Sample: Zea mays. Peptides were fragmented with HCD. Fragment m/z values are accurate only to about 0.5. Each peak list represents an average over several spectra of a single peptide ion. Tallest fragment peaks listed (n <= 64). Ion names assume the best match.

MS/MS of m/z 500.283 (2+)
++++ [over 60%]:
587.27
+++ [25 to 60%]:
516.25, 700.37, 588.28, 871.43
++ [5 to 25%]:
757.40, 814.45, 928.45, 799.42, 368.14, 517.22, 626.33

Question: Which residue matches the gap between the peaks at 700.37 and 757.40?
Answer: The residue mass of glycine (G) is 57.02, which matches the gap of 57.03.

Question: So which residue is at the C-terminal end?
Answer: Residue: arginine (R).

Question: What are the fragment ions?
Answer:
516.25 y4
587.27 y5
700.37 y6
757.40 y7
814.45 y8
871.43 y9
928.45 y10
517.22 y4 isotope
588.28 y5 isotope

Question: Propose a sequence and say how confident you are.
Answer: AGGGGLAVLER (prob. 99%)